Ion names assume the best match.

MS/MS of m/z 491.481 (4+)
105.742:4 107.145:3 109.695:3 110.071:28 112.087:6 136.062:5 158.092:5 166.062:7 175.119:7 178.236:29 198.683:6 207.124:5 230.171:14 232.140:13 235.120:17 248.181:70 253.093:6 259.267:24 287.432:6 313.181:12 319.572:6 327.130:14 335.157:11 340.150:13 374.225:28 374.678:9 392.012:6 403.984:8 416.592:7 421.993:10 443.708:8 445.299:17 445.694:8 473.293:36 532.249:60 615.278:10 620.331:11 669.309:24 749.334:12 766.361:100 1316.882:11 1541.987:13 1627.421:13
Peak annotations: 175.119 = y1 +R, 232.140 = y2 +G, 532.249 = y6, 669.309 = y7 +H, 335.157 = y7++, 766.361 = y8 +P, 340.150 = y10+++ +DH, 615.278 = y12++ +PN, 374.225 = b2 +[TMT6plex]-GS, 473.293 = b3 +V, 620.331 = b4 +M[Oxidation], 158.092 = y1-NH3, 749.334 = y8-NH3, 374.678 = y8-H2O++, 445.299 = a3, 207.124 = HP-CO internal, 235.120 = HP internal, 253.093 = DH internal, 327.130 = PND internal, 110.071 = immonium H, 112.087 = immonium R-NH3, 230.171 = whole tag
Match: [TMT6plex]-GSVM[Oxidation]NPNDHPHGGGEGR
Estimated probability: 0.99
Cleavages seen: 10 of 16
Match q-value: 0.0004
Source protein: Large ribosomal subunit protein uL2 (rplB, P42919)
Position in protein: 222-238
Protein's organism: Bacillus subtilis
Measured neutral mass: 1961.895 Da
Order not shown by the fragments: G1-S2, P6-N7, D8-H9, G12-E15

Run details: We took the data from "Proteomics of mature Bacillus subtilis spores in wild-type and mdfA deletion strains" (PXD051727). Organism: Bacillus subtilis PY79. Conditions of this sample: strain: PY79; material: mature spores; extract: high pH reversed-phase peptide fraction; fraction: 1. Proteolysis was carried out with trypsin. The experiment used Orbitrap Fusion as its mass spectrometer.